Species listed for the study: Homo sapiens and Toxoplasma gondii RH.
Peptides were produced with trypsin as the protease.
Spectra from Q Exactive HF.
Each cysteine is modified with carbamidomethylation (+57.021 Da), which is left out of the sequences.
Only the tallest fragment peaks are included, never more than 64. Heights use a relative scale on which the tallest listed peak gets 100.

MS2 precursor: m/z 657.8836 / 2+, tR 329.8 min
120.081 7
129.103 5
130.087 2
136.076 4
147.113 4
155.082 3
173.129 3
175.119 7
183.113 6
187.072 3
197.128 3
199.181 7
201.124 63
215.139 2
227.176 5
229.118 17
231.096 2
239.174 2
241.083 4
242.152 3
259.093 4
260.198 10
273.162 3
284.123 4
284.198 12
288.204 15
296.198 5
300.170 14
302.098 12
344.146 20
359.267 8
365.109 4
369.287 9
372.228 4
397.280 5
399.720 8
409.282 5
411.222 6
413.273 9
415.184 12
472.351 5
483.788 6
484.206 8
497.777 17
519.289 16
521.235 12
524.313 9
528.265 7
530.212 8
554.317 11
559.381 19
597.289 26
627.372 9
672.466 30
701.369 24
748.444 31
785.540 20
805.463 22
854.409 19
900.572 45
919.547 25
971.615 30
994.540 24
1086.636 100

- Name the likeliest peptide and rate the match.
  DLDADLLSLVLK (0.99)

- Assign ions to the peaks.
    1086.64 y10
  201.12 a2
  900.57 y8
  672.47 y6
  971.62 y9
  785.54 y7
  344.15 b3
  559.38 y5
  229.12 b2
  302.10 DAD internal
  415.18 b4
  260.20 y2
  413.27 LSLV internal
  359.27 y3
  530.21 b5
  472.35 y4
  129.10 y1-H2O
  147.11 y1
  187.07 DA internal
  130.09 y1-NH3
Probably mixed in: LLGLLGPPFLFK, 2+, precursor 657.92. Ions: b2 227.18, b3 284.20, b4 397.28, y6 748.44, y7 805.46